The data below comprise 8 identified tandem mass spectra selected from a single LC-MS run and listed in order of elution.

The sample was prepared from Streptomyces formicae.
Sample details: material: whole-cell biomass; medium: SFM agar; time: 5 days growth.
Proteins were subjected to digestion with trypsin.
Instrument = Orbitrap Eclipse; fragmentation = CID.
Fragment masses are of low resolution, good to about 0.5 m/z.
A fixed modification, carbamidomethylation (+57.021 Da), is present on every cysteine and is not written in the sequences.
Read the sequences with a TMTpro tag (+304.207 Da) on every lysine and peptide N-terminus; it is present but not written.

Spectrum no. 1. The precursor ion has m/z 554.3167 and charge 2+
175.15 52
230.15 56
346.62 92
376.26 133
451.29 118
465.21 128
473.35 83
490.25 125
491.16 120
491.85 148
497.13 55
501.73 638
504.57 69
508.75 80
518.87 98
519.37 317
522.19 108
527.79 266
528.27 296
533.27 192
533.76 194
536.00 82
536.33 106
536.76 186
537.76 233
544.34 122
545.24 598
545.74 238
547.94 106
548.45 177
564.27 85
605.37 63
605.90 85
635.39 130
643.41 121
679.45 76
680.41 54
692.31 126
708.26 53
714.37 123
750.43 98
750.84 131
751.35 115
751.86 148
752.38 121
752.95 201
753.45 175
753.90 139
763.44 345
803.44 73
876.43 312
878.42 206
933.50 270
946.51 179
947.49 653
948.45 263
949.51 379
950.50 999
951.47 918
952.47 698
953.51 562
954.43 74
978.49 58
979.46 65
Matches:
- CVAGAIGR 0.99
Modified residues: only the fixed ones; Order taken from the database: none
Peak annotations: p-H2O^2 (545.24); b5 (763.44); b6 (876.43); b7 (933.50); b3 (635.39); b1 (465.21); b4 (692.31); y6 (544.34); y7 (643.41); a2 (536.33); b2 (564.27); y5 (473.35); y1 (175.15)

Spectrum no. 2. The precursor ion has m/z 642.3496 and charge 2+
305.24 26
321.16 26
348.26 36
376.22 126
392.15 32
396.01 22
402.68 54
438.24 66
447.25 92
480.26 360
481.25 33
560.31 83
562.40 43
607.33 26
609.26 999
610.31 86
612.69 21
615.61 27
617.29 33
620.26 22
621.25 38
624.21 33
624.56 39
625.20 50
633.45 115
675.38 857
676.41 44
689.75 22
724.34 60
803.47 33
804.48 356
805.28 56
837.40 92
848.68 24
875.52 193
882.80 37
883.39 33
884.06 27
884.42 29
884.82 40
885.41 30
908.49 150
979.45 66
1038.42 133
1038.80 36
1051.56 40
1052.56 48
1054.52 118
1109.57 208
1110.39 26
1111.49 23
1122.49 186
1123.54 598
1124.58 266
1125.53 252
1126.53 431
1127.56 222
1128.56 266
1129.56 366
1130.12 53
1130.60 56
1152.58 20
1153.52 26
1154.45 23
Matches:
- AALDEAYAR 0.99
Modified residues: only the fixed ones; Order taken from the database: none
Peak annotations: y5 (609.26); b4 (675.38); y4 (480.26); b5 (804.48); b8 (1109.57); b6 (875.52); y8 (908.49); b7 (1038.42); b1 (376.22); p-H2O^2 (633.45); y7 (837.40); b2 (447.25); y5+i (610.31); b3 (560.31); y6 (724.34); b5+i (805.28); b4+i (676.41); a1 (348.26); y4+i (481.25); y3-NH3 (392.15); b8+i (1110.39); y5^2 (305.24)

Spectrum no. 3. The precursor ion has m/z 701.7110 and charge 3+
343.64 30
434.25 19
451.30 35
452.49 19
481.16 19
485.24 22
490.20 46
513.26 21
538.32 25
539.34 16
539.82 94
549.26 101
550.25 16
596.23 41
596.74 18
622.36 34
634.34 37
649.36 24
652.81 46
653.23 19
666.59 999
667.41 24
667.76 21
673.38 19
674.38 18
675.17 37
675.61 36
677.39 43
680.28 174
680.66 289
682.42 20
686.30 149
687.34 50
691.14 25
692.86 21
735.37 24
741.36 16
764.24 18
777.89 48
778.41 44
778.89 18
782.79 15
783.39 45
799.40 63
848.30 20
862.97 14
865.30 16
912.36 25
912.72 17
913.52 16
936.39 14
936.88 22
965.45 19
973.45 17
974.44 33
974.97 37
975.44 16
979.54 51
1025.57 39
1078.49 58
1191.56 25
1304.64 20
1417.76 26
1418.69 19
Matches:
- EAEGSSGGVLLLHGLM[Oxidation]GR 0.99
Modified residues: oxidation on M16; Order taken from the database: A2-E3, G4-S5, S6-G8, G14-R18
Peak annotations: y6 (686.30); y5 (549.26); b9^2 (539.82); y7 (799.40); b9 (1078.49); b8 (979.54); y6+i (687.34); b13^2 (777.89); b11^2 (652.81); b5 (778.41); b10^2 (596.23); y9 (1025.57); b3 (634.34); y6^2 (343.64); b12 (1417.76); b10 (1191.56); y8 (912.36); y15^2 (735.37); y9^2 (513.26); b11 (1304.64); b1 (434.25); b12+i (1418.69); y5+i (550.25)

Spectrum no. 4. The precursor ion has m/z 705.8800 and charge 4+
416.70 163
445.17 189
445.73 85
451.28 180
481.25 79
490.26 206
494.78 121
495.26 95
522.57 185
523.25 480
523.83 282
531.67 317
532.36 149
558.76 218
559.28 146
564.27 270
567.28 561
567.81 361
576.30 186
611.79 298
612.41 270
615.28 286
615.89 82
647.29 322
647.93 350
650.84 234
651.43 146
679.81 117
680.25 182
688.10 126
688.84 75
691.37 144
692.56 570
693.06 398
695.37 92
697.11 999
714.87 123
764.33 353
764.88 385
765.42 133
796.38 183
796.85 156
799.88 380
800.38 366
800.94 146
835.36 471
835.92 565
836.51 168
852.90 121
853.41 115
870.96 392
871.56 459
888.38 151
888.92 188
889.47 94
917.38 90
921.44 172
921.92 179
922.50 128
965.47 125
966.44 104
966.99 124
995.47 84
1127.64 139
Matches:
- TAVDSNSTAAAVQALAGVGHEDK 0.99
Modified residues: only the fixed ones; Order taken from the database: T1-V3, S5-S7, Q13-A14, G17-H20, E21-D22
Peak annotations: b12^2 (697.11); y14^2 (835.92); y7^2 (523.25); y15^2 (870.96); y12^2 (764.88); y13^2 (799.88); b11^2 (647.29); b3 (576.30); b14^2 (796.38); y1 (451.28); y16^2 (921.44); b4 (691.37); y11^2 (714.87); b15^2 (852.90); y3 (695.37); b7-H2O^2 (481.25); b12-NH3^2 (688.84)

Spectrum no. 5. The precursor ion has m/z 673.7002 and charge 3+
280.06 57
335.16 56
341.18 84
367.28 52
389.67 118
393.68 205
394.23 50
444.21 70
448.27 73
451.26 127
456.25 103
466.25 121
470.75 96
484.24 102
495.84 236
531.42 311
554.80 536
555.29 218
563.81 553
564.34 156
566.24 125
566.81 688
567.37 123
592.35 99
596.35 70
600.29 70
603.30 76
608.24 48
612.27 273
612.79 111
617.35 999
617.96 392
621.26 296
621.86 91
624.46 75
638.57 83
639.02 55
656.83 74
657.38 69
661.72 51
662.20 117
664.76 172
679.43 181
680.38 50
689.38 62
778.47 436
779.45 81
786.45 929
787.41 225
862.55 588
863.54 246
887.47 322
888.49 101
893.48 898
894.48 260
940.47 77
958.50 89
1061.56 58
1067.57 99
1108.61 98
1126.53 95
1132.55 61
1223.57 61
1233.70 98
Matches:
- FNLVDPAATPASLNER 0.99
Modified residues: only the fixed ones; Order taken from the database: F1-N2, A11-S12, L13-R16
Peak annotations: b9^2 (617.35); y7 (786.45); b5 (893.48); b8^2 (566.81); y11^2 (563.81); y11-H2O^2 (554.80); b4 (778.47); y8 (887.47); y4 (531.42); y12^2 (621.26); y12-H2O^2 (612.27); b5+i (894.48); b6^2 (495.84); y7+i (787.41); y7^2 (393.68); b3 (679.43); b2 (566.24); y8+i (888.49); y11-H2O (1108.61); b9 (1233.70); y9-H2O^2 (470.75); y11 (1126.53); y9 (958.50); b4+i (779.45); y9-H2O (940.47); b10-H2O^2 (656.83); y8^2 (444.21); y5-H2O (600.29); y6 (689.38); y12-H2O (1223.57); b8 (1132.55); b7 (1061.56); b3+i (680.38)

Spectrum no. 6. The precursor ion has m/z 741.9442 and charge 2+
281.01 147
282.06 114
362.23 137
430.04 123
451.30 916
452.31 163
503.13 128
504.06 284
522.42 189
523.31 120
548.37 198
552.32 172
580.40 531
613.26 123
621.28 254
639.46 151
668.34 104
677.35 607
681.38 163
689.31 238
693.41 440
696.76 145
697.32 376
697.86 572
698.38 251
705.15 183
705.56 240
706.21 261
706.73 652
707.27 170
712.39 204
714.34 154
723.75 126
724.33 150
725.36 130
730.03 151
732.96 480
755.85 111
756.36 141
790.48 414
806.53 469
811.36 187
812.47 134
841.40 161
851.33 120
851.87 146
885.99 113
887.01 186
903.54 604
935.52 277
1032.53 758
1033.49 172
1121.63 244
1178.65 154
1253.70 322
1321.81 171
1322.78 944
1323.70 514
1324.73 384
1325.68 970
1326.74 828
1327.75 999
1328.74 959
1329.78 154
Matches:
- TVGNNIEK 0.85
Modified residues: only the fixed ones; Order taken from the database: T1-N5
Peak annotations: y1 (451.30); b7 (1032.53); b6 (903.54); y2 (580.40); p-H2O^2 (732.96); y3 (693.41); b5 (790.48); b7+i (1033.49); y1+i (452.31)

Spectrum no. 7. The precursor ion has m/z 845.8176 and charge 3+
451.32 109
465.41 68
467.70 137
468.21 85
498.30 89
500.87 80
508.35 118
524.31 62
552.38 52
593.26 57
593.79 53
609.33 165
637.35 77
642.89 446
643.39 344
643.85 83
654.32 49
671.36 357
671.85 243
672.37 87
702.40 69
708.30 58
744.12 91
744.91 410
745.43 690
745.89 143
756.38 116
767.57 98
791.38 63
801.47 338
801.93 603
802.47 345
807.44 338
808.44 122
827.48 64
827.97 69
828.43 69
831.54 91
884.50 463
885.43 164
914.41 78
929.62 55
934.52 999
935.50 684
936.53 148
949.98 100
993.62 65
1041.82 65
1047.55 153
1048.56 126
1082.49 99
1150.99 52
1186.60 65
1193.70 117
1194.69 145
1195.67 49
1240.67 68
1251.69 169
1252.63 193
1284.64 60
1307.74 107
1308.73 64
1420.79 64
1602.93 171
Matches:
- GNILQVAGQVGFLPAEEGK 0.90
Modified residues: only the fixed ones; Order taken from the database: G1-L4, Q5-V6, A7-Q9, P14-E16
Peak annotations: y6 (934.52); b12^2 (745.43); y6+i (935.50); b13^2 (801.93); b10^2 (642.89); b11^2 (671.36); a5 (802.47); y9 (1251.69); y7 (1047.55); y8 (1194.69); y6^2 (467.70); y7+i (1048.56); y2 (508.35); y1 (451.32); b16^2 (949.98); y3 (637.35); b4 (702.40); y7^2 (524.31); b10 (1284.64); b9^2 (593.26); b6 (929.62); y8+i (1195.67)

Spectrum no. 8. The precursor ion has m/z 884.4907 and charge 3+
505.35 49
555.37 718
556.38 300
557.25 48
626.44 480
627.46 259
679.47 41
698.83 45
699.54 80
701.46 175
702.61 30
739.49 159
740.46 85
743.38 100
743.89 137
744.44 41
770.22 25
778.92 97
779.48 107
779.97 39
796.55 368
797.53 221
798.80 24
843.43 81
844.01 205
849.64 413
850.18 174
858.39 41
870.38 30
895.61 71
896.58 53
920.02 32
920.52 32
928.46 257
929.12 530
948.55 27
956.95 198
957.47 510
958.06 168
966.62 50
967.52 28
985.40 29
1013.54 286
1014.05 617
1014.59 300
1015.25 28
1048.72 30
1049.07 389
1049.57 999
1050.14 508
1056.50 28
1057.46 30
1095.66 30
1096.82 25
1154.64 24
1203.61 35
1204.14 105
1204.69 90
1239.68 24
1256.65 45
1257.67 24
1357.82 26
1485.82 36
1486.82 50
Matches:
- AEPVPESELTGAAEAVGLAPLVAR 0.99
Modified residues: only the fixed ones; Order taken from the database: A1-E2, P3-V4, P5-S7, E8-L9, G11-A12, P20-V22, A23-R24
Peak annotations: y5 (555.37); b17^2 (957.47); y6 (626.44); b19^2 (1049.07); y8 (796.55); y5+i (556.38); b7 (1014.59); b18^2 (1013.54); y6+i (627.46); b16^2 (928.46); y8+i (797.53); b4 (701.46); y7 (739.49); b12^2 (743.89); b22^2 (1204.14); b13^2 (778.92); y7+i (740.46); b14^2 (843.43); y9 (895.61); y10 (966.62); b2 (505.35); b9 (1256.65); b12 (1485.82); b4+i (702.61); y11 (1095.66); y10+i (967.52); b10 (1357.82); y11+i (1096.82); b9+i (1257.67)